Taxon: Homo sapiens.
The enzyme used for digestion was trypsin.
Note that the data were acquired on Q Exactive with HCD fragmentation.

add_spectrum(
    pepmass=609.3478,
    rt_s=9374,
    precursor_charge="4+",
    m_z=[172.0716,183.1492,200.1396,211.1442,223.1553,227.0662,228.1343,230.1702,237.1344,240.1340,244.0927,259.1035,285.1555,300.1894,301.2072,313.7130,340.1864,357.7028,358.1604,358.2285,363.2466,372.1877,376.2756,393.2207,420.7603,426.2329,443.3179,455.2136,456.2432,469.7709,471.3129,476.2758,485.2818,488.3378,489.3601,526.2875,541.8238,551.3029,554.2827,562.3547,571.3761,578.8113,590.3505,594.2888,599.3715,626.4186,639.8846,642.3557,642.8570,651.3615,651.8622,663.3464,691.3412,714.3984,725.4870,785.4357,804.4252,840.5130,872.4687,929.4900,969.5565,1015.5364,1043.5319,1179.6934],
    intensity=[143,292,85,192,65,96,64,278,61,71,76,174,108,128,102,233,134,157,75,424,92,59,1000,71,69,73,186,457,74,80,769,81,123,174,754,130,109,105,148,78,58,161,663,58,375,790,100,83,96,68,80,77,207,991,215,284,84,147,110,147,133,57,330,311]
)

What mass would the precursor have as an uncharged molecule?
The expression (m/z − 1.00728) × 4 evaluates to 2433.362 Da.

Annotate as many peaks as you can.
| m/z | ion |
|---|---|
| 376.2756 | y1 |
| 489.3601 | y2 |
| 626.4186 | y3 |
| 313.7130 | y3^2+ |
| 725.4870 | y4 |
| 363.2466 | y4^2+ |
| 840.5130 | y5 |
| 420.7603 | y5^2+ |
| 969.5565 | y6 |
| 485.2818 | y6^2+ |
| 541.8238 | y7^2+ |
| 1179.6934 | y8 |
| 590.3505 | y8^2+ |
| 639.8846 | y9^2+ |
| 301.2072 | b1 |
| 358.2285 | b2 |
| 471.3129 | b3 |
| 599.3715 | b4 |
| 714.3984 | b5 |
| 785.4357 | b6 |
| 872.4687 | b7 |
| 929.4900 | b8 |
| 1043.5319 | b9 |
| 476.2758 | y6-H2O^2+ |
| 443.3179 | a3 |
| 571.3761 | a4 |
| 1015.5364 | a9 |
| 172.0716 | GN internal |
| 183.1492 | PL-CO internal |
| 200.1396 | NL-CO internal |
| 211.1442 | PL internal |
| 228.1343 | NL internal |
| 237.1344 | VH internal |
| 244.0927 | QD internal |
| 259.1035 | SGN internal |
| 285.1555 | GNL internal |
| 340.1864 | PLE internal |
| 358.1604 | LED internal |
| 372.1877 | SGNL internal |
| 455.2136 | PLED internal |
| 554.2827 | PLEDV internal |
| 691.3412 | PLEDVH internal |
| 230.1702 | tag ion |

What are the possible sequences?
1. [+229.1629]-AGLQDASGNLVPLEDVHIK[+229.1629] (prob. 99%)

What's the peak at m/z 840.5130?
At m/z 840.5130: y5, corresponding to the last 5 residues (DVHIK), charge 1+.